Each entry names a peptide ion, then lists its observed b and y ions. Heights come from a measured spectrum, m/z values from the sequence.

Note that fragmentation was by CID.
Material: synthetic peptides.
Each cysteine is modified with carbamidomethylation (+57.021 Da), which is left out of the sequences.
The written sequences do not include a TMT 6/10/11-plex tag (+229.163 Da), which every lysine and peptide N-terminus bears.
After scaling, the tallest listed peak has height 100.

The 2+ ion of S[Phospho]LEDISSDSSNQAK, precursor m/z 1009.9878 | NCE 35
376.276 ... 17 y1
397.169 ... 4 b1
447.313 ... 10 y2
575.371 ... 5 y3
576.788 ... 2 y9^2
639.295 ... 10 b3
689.414 ... 8 y4
690.844 ... 3 y11^2
754.322 ... 34 b4
755.365 ... 9 y12^2
776.446 ... 9 y5
811.907 ... 2 y13^2
863.478 ... 100 y6
867.406 ... 33 b5
954.438 ... 7 b6
978.505 ... 31 y7
1041.470 ... 3 b7
1065.537 ... 19 y8
1152.569 ... 60 y9
1156.497 ... 38 b8
1243.529 ... 2 b9
1265.653 ... 74 y10
1380.680 ... 20 y11
1444.604 ... 2 b11
1509.723 ... 8 y12
1572.663 ... 4 b12
1622.807 ... 8 y13
1643.700 ... 6 b13

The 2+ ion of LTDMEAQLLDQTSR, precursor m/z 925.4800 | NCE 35
343.254 ... 16 b1
363.199 ... 2 y3
416.730 ... 1 y7^2
444.302 ... 9 b2
491.257 ... 66 y4
559.329 ... 100 b3
606.284 ... 13 y5
690.369 ... 14 b4
719.368 ... 11 y6
819.412 ... 45 b5
832.452 ... 13 y7
890.449 ... 20 b6
960.511 ... 7 y8
1018.508 ... 33 b7
1031.548 ... 37 y9
1131.592 ... 27 b8
1160.591 ... 14 y10
1244.676 ... 17 b9
1291.631 ... 100 y11
1359.703 ... 70 b10
1406.658 ... 13 y12
1487.761 ... 4 b11
1507.706 ... 30 y13
1588.809 ... 1 b12
1675.841 ... 4 b13

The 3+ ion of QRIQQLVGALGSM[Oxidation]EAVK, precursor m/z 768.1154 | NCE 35
376.276 ... 50 y1
442.269 ... 12 b5^2
475.344 ... 35 y2
498.811 ... 27 b6^2
540.302 ... 4 y8^2
546.381 ... 38 y3
548.345 ... 27 b7^2
576.856 ... 23 b8^2
604.331 ... 4 y10^2
612.375 ... 58 b9^2
668.917 ... 58 b10^2
675.424 ... 31 y4
697.427 ... 31 b11^2
740.943 ... 100 b12^2
755.473 ... 4 b4
814.461 ... 19 b13^2
822.459 ... 8 y5
878.982 ... 38 b14^2
883.531 ... 8 b5
909.491 ... 12 y6
914.501 ... 38 b15^2
964.035 ... 46 b16^2
966.513 ... 35 y7
973.059 ... 4 y16^2
996.615 ... 8 b6
1079.597 ... 8 y8
1095.684 ... 15 b7
1152.705 ... 4 b8
1207.655 ... 12 y10
1223.742 ... 12 b9
1336.826 ... 8 b10
1393.848 ... 4 b11

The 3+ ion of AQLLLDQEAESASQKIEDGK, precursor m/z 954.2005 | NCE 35
301.207 ... 4 b1
376.276 ... 4 y1
429.266 ... 15 b2
433.297 ... 57 y2
542.350 ... 17 b3
548.324 ... 7 y3
574.358 ... 3 y6^2
638.387 ... 3 y7^2
655.434 ... 25 b4
677.367 ... 10 y4
681.903 ... 4 y8^2
717.422 ... 5 y9^2
760.938 ... 24 y10^2
768.518 ... 17 b5
790.451 ... 10 y5
825.459 ... 6 y11^2
860.978 ... 11 y12^2
883.545 ... 47 b6
925.499 ... 4 y13^2
989.528 ... 29 y14^2
1011.604 ... 6 b7
1036.075 ... 17 b15^2
1047.042 ... 15 y15^2
1092.617 ... 10 b16^2
1103.584 ... 19 y16^2
1140.646 ... 10 b8
1147.709 ... 5 y6
1157.139 ... 13 b17^2
1160.126 ... 17 y17^2
1211.683 ... 5 b9
1214.652 ... 100 b18^2
1216.668 ... 11 y18^2
1243.163 ... 4 b19^2
1275.767 ... 2 y7
1280.697 ... 2 y19^2
1340.726 ... 8 b10
1362.799 ... 6 y8
1427.758 ... 2 b11
1433.836 ... 2 y9
1520.868 ... 2 y10
1585.827 ... 1 b13
1649.911 ... 1 y11